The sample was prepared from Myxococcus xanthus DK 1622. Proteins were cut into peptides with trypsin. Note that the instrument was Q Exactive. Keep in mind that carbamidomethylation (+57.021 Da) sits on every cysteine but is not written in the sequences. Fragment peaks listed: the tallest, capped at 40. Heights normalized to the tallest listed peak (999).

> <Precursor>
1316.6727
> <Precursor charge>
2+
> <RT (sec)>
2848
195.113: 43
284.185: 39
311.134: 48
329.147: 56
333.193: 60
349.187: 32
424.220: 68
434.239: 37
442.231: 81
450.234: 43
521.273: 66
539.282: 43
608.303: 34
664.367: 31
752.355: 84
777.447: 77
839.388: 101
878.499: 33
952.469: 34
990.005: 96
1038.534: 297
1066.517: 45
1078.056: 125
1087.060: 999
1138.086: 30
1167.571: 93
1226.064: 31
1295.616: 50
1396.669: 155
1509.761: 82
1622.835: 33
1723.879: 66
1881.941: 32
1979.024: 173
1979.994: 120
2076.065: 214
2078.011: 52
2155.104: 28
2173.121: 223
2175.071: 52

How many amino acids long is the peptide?
The peptide is 26 residues long.

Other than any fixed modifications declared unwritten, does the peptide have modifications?
Negative.

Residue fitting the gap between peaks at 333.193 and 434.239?
The gap is 101.046, which matches threonine (T), residue mass 101.048.

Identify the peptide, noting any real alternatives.
1) LSGTTPPPGTTLLTQTNLSGSSSTWK, 0.99

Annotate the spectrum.
y21 2+ 1087.060, y20 2+ 1038.534, y21 2173.121, y20 2076.065, y19 1979.024, y13 1396.669, y21-H2O 2+ 1078.056, y8 839.388, y19 2+ 990.005, y11 1167.571, y7 752.355, y14 1509.761, b5-H2O 442.231, y16 1723.879, y4 521.273, y2 333.193, y12 1295.616, y10 1066.517, b6-H2O 539.282, internal PPPGT 450.234, internal PP 195.113, y3 434.239, y5 608.303, y9 952.469, y15 1622.835, internal PPPG 349.187, y18 1881.941, y21-H2O 2155.104

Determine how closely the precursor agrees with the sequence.
theoretical_mz=1316.6769; error=-3.2 ppm.

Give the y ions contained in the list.
y2, y3, y4, y5, y7, y8, y9, y10, y11, y12, y13, y14, y15, y16, y18, y19, y20 and y21.

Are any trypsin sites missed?
None.

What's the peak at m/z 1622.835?
At m/z 1622.835 the ion is y15, which denotes the last 15 residues (LLTQTNLSGSSSTWK), charge 1+.